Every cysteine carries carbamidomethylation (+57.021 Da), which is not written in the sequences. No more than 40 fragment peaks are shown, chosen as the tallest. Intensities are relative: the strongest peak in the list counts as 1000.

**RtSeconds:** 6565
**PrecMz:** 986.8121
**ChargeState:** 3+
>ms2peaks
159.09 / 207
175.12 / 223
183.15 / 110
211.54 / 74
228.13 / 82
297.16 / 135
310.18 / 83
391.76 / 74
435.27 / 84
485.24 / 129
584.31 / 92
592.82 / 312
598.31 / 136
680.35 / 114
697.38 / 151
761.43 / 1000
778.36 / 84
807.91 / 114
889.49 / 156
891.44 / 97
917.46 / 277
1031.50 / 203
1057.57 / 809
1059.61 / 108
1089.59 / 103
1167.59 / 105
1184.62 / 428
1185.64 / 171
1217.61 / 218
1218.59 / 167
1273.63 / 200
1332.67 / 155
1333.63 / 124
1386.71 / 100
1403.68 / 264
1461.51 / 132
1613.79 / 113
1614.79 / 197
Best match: IEQNLVLNCTCPIADCPAQPTGAFIR (90%)
Monoisotopic mass: 2957.4198 Da | Error: -1.8 ppm | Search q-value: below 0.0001 | Source protein: Cullin-9 (CUL9, Q8IWT3) | Species: Homo sapiens | Observed mass: 2957.414 Da | Residues whose order the peaks leave open: I1-N4, L7-C11, P12-I13, A14-D15, P17-A18, P20-A23, F24-I25
Peaks accounted for:
mz,ion
175.12,y1
228.13,internal-NL
297.16,internal-PAQ
435.27,y3
485.24,b4
598.31,b5
680.35,b6-NH3
697.38,b6
761.43,y7
889.49,y8
1057.57,y10
1167.59,b10-H2O
1217.61,y11
1403.68,y13
1613.79,y15
1614.79,y15 M+1
Probable co-eluting peptide: DTANWLEINPDTGAISTR (2+, m/z 987.48): y9 917.46, y10 1031.50, y12 1273.63, y13 1386.71

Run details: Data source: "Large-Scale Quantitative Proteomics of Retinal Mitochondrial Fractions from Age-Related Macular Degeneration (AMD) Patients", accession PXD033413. Source species: Homo sapiens. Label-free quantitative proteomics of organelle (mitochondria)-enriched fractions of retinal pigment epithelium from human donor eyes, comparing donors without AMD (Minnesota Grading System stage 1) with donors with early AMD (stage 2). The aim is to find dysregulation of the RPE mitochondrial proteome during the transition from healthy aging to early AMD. The sample: material: retinal pigment epithelium, organelle-enriched fraction; clinical group: early AMD (Minnesota Grading System stage 2). The peptides result from digestion with trypsin. The peptides were measured on Orbitrap Fusion Lumos.